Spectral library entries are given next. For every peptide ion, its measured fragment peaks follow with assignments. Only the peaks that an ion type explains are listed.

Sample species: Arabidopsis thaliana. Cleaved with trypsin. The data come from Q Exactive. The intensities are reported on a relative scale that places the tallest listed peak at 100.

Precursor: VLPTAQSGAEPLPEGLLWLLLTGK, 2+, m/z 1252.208
[
MZ 147.112, i 4, id y1+
MZ 159.091, i 4, id immonium W
MZ 171.112, i 4, id int. GL
MZ 181.096, i 4, id int. PT-H2O
MZ 199.107, i 6, id int. PT
MZ 204.133, i 5, id y2+
MZ 213.158, i 5, id b2+
MZ 252.132, i 6, id int. PTA-H2O
MZ 270.144, i 4, id int. PTA
MZ 287.169, i 7, id y3-H2O+
MZ 305.181, i 10, id y3+
MZ 393.243, i 4, id b4-H2O+
MZ 398.201, i 20, id int. PTAQ
MZ 418.262, i 9, id y4+
MZ 482.296, i 6, id b5+
MZ 485.231, i 5, id int. PTAQS
MZ 510.289, i 5, id int. PEGLL
MZ 531.348, i 10, id y5+
MZ 610.351, i 5, id b6+
MZ 644.430, i 8, id y6+
MZ 697.386, i 6, id b7+
MZ 825.449, i 10, id b9+
MZ 830.504, i 9, id y7+
MZ 936.464, i 5, id b10-H2O+
MZ 943.585, i 4, id y8+
MZ 954.482, i 17, id b10+
MZ 1113.699, i 4, id y10+
MZ 1146.130, i 52, id y22++
MZ 1339.791, i 46, id y12+
MZ 1549.924, i 100, id y14+
MZ 1678.954, i 24, id y15+
MZ 1807.024, i 24, id y17+
MZ 1894.054, i 32, id y18+
]
Certainty: confident, 99%

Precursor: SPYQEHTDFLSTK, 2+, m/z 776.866
[
MZ 147.112, i 39, id y1+
MZ 157.099, i 39, id a2+
MZ 185.092, i 37, id b2+
MZ 217.082, i 8, id int. TD
MZ 233.128, i 9, id int. PY-CO
MZ 248.160, i 46, id y2+
MZ 261.124, i 9, id int. PY
MZ 292.129, i 14, id int. YQ
MZ 330.144, i 30, id b3-H2O+
MZ 335.192, i 65, id y3+
MZ 348.154, i 29, id b3+
MZ 389.182, i 12, id int. PYQ
MZ 448.271, i 10, id y4+
MZ 479.698, i 13, id b8++
MZ 553.231, i 14, id b9++
MZ 594.781, i 20, id y10-NH3++
MZ 595.349, i 31, id y5+
MZ 603.292, i 16, id y10++
MZ 605.253, i 22, id b5+
MZ 684.822, i 70, id y11++
MZ 710.365, i 23, id y6+
MZ 714.316, i 8, id a6+
MZ 733.350, i 100, id y12++
MZ 742.313, i 20, id b6+
MZ 767.862, i 91, id prec-H2O++
MZ 811.419, i 40, id y7+
MZ 930.462, i 10, id y8-H2O+
MZ 948.477, i 93, id y8+
MZ 958.390, i 36, id b8+
MZ 1077.518, i 81, id y9+
MZ 1105.463, i 39, id b9+
MZ 1205.576, i 49, id y10+
MZ 1218.541, i 44, id b10+
MZ 1305.580, i 12, id b11+
MZ 1368.646, i 49, id y11+
]
Certainty: confident, 99%

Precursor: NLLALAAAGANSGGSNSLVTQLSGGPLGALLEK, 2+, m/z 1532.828
[
MZ 173.128, i 7, id int. SL-CO
MZ 200.138, i 8, id a2+
MZ 201.121, i 7, id int. SL
MZ 228.133, i 14, id b2+
MZ 243.132, i 7, id int. LE
MZ 341.216, i 20, id b3+
MZ 389.237, i 19, id y3+
MZ 412.251, i 36, id b4+
MZ 502.321, i 15, id y4+
MZ 525.338, i 22, id b5+
MZ 579.349, i 17, id b6-NH3+
MZ 596.375, i 19, id b6+
MZ 630.377, i 25, id y6+
MZ 650.381, i 31, id b7-NH3+
MZ 667.411, i 30, id b7+
MZ 721.417, i 25, id b8-NH3+
MZ 738.444, i 26, id b8+
MZ 795.470, i 12, id b9+
MZ 840.513, i 25, id y8+
MZ 897.537, i 16, id y9+
MZ 954.552, i 43, id y10+
MZ 1041.588, i 65, id y11+
MZ 1154.668, i 29, id y12+
MZ 1265.686, i 12, id y13-NH3+
MZ 1282.728, i 17, id y13+
MZ 1383.781, i 100, id y14+
MZ 1482.848, i 41, id y15+
MZ 2327.206, i 89, id y25+
]
Certainty: confident, 99%

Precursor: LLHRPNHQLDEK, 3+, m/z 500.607
[
MZ 147.114, i 10, id y1+
MZ 199.181, i 29, id a2+
MZ 227.177, i 6, id b2+
MZ 258.145, i 36, id y2-H2O+
MZ 276.156, i 34, id y2+
MZ 294.168, i 12, id int. HR
MZ 425.220, i 21, id y10+++
MZ 462.916, i 12, id y11+++
MZ 494.935, i 9, id prec-NH3+++
MZ 504.267, i 8, id y4+
MZ 505.262, i 3, id int. HRPN
MZ 604.324, i 11, id b10-NH3++
MZ 612.837, i 53, id b10++
MZ 628.318, i 22, id y10-H2O++
MZ 637.326, i 100, id y10++
MZ 693.868, i 30, id y11++
MZ 868.487, i 6, id b7+
MZ 980.486, i 13, id y8+
]
Certainty: confident, 99%

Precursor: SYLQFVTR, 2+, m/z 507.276
[
MZ 175.119, i 20, id y1+
MZ 223.108, i 100, id a2+
MZ 233.096, i 16, id b2-H2O+
MZ 242.149, i 14, id int. LQ
MZ 251.103, i 33, id b2+
MZ 276.165, i 7, id y2+
MZ 522.302, i 53, id y4+
MZ 633.333, i 8, id y5-NH3+
MZ 650.363, i 65, id y5+
MZ 763.445, i 73, id y6+
]
Certainty: confident, 99%

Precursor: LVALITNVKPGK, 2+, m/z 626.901
[
MZ 147.113, i 8, id y1+
MZ 157.132, i 11, id int. AL-CO
MZ 185.129, i 12, id int. AL
MZ 185.164, i 86, id a2+
MZ 199.180, i 5, id int. LI-CO
MZ 204.134, i 7, id y2+
MZ 213.159, i 80, id b2+
MZ 216.098, i 22, id int. TN
MZ 227.175, i 6, id int. LI
MZ 228.171, i 7, id int. VK
MZ 284.196, i 86, id b3+
MZ 298.212, i 11, id int. ALI
MZ 301.186, i 53, id y3+
MZ 315.165, i 17, id int. TNV
MZ 329.181, i 9, id int. ITN
MZ 369.285, i 20, id a4+
MZ 397.280, i 33, id b4+
MZ 428.250, i 21, id int. ITNV
MZ 429.284, i 23, id y4+
MZ 485.306, i 7, id y9++
MZ 520.825, i 26, id y10++
MZ 528.350, i 9, id y5+
MZ 570.361, i 7, id y11++
MZ 642.393, i 18, id y6+
MZ 743.439, i 100, id y7+
MZ 856.523, i 78, id y8+
MZ 969.610, i 38, id y9+
MZ 1040.644, i 78, id y10+
]
Certainty: confident, 99%